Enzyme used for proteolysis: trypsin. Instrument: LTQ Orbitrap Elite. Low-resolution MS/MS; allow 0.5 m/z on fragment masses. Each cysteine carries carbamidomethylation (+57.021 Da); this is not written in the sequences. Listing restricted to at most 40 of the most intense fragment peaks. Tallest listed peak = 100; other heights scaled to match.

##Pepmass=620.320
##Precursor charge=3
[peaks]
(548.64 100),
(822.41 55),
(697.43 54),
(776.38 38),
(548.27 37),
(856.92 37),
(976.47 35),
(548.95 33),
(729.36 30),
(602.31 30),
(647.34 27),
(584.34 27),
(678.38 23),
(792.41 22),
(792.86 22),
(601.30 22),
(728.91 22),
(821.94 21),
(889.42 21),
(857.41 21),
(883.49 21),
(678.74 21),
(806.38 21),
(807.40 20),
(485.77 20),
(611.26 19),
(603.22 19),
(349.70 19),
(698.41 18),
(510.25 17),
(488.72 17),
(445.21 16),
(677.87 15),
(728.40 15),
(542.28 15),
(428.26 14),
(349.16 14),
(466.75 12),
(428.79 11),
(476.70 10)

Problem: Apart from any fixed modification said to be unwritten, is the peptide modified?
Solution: None.

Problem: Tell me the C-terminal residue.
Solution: K = lysine.

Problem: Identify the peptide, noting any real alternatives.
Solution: LQRADLWSLEHYAEK (99%)

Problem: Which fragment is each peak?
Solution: 510.25 [y4]; 647.34 [y5]; 776.38 [y6]; 889.42 [y7]; 445.21 [y7^2]; 976.47 [y8]; 488.72 [y8^2]; 584.34 [b5]; 697.43 [b6]; 349.16 [b6^2]; 883.49 [b7]; 485.77 [b8^2]; 542.28 [b9^2]; 792.41 [b13^2]; 856.92 [b14^2]; 698.41 [b6 M+1]